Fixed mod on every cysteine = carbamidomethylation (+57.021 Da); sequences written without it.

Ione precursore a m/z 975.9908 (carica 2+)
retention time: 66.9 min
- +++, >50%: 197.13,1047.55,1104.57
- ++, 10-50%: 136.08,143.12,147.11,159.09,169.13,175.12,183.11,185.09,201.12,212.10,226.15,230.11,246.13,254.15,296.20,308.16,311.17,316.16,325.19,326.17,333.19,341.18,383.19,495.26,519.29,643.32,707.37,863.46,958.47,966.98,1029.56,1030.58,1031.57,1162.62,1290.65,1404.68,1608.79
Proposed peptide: QTIGFNWGPSGVSTSVWK, secure
Precursor mass error: +1.8 ppm
Explained intensity: 56%
Backbone bonds with an ion: 11 of 17
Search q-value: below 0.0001
Protein: Nitrate reductase (Q5EZ46)
Position in protein: 191-208
Organism: Phaeodactylum tricornutum
Ions assigned: 1104.57 (y11), 1047.55 (y10), 333.19 (y2), 707.37 (y6), 383.19 (b4-NH3), 212.10 (b2-H2O), 1290.65 (y12), 230.11 (b2), 159.09 (immonium W), 1404.68 (y13), 325.19 (b3-H2O), 147.11 (y1), 1608.79 (y15), 863.46 (y8), 185.09 (int(PS)), 519.29 (y4), 341.18 (int(PSGV)), 966.98 (precursor-H2O 2+), 643.32 (b6-H2O), 326.17 (b3-NH3), 316.16 (y2-NH3)

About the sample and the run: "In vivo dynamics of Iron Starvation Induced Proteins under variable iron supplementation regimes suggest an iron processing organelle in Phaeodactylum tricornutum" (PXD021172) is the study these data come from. The material is from Phaeodactylum tricornutum. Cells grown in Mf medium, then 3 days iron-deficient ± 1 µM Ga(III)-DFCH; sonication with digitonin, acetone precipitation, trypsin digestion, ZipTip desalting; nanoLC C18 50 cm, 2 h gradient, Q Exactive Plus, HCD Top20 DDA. Experimental condition: material: cells. Protease: trypsin. These spectra were measured on Q Exactive Plus.